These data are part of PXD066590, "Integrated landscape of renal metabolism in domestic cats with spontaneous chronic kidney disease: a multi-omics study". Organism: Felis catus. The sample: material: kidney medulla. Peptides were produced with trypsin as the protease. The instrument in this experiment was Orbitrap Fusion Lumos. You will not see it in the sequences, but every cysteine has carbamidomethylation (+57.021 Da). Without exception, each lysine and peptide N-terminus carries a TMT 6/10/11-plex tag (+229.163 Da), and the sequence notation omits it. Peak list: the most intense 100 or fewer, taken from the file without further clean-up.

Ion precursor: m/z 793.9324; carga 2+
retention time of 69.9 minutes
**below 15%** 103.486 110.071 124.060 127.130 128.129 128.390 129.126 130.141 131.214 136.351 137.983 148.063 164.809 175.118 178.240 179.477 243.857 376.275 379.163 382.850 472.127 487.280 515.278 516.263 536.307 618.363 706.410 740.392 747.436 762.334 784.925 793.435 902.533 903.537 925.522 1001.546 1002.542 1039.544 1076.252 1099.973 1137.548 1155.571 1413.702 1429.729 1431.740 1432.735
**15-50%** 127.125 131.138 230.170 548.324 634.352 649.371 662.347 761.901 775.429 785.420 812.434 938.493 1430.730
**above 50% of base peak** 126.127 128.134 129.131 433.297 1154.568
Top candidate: GNNFLYTN[Deamidated]GK [99%]
Mods: deamidation on N8
Molecular formula: C66[13C]8H113N15[15N]2O21
Source protein: WD repeat domain 1 (WDR1, A0ABI7ZXA9)
Residues: 29-38
Order not fixed by the main ion series: G1-N3
Ion assignments: tag reporter at 126.127; tag reporter at 127.125; tag reporter at 127.130; tag reporter at 128.129; tag reporter at 128.134; tag reporter at 129.126; tag reporter at 129.131; tag reporter at 130.141; tag reporter at 131.138; cleaved tag at 230.170; y1 at 376.275; y2 at 433.297; a3 at 487.280; b3 at 515.278; y3 at 548.324; a4 at 634.352; y4 at 649.371; b4 at 662.347; a5 at 747.436; b5 at 775.429; parent-H2O²⁺ at 784.925; parent-NH3²⁺ at 785.420; y5 at 812.434; y6 at 925.522; b6 at 938.493; b7 at 1039.544; b8-NH3 at 1137.548; b8 at 1154.568; b8 iso1 at 1155.571